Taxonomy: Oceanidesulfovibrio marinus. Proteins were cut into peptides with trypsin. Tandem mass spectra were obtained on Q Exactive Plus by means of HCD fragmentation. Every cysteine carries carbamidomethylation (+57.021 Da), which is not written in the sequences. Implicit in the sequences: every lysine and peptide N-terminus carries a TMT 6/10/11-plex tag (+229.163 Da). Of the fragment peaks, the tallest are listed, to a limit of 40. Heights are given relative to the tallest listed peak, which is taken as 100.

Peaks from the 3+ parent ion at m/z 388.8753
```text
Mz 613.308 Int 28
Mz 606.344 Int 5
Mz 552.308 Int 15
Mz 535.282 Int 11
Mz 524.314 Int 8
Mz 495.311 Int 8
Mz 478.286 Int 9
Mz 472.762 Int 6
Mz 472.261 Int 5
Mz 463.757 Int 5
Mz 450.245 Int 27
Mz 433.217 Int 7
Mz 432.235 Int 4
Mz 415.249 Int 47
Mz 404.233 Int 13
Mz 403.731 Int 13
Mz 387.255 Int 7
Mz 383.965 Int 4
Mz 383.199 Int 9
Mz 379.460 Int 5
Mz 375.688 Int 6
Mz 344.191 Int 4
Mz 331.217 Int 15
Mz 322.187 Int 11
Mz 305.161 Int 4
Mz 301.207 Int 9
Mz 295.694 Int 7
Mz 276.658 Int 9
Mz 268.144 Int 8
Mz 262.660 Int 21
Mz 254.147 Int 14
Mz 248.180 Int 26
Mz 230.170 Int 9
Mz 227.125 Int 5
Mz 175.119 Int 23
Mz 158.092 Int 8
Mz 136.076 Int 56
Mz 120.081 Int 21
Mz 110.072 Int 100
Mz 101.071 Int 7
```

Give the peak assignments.
y1	175.119
y2	322.187
y3	450.245
y4	613.308
y5^2+	375.688
b1	301.207
b2	415.249
b3	552.308
b3^2+	276.658
y1-NH3	158.092
y2-NH3	305.161
y3-H2O	432.235
y3-NH3	433.217
b3-NH3	535.282
b3-NH3^2+	268.144
a2	387.255
a3	524.314
precursor-NH3^3+	383.199
Q immonium	101.071
H immonium	110.072
F immonium	120.081
Y immonium	136.076
cleaved tag	230.170

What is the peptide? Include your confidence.
ANHYQFR
Confidence in the match: 0.99